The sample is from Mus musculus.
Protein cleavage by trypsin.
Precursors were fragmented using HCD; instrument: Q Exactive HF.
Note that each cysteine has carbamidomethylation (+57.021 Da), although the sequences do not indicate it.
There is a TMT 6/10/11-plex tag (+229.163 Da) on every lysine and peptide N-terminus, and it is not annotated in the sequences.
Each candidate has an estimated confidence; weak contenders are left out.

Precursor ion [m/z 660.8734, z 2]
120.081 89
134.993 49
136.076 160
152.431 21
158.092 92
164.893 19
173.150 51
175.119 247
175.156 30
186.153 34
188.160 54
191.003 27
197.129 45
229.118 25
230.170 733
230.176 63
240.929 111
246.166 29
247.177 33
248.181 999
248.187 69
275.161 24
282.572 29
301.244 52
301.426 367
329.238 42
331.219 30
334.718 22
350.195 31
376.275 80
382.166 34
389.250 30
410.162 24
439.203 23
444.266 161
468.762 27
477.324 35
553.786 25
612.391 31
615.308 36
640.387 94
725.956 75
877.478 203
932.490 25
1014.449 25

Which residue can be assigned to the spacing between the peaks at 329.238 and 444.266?
The gap is 115.028, which matches aspartate (D), residue mass 115.027.

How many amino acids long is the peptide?
It has 9 residues.

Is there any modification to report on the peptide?
None to report.

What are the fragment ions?
- 136.076: Imm-Y
- 158.092: y1-NH3
- 175.119: y1
- 230.170: whole tag
- 301.244: a1
- 329.238: b1
- 389.250: y3
- 444.266: b2
- 612.391: a4
- 640.387: b4
- 877.478: y7
- 932.490: b6

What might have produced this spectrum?
VDPVYETLR
Confidence in the match: probable

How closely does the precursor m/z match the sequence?
The error is +2.6 ppm relative to the theoretical m/z of 660.8717.

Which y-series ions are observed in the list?
y1, y3 and y7.

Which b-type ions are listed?
b1, b2, b4 and b6.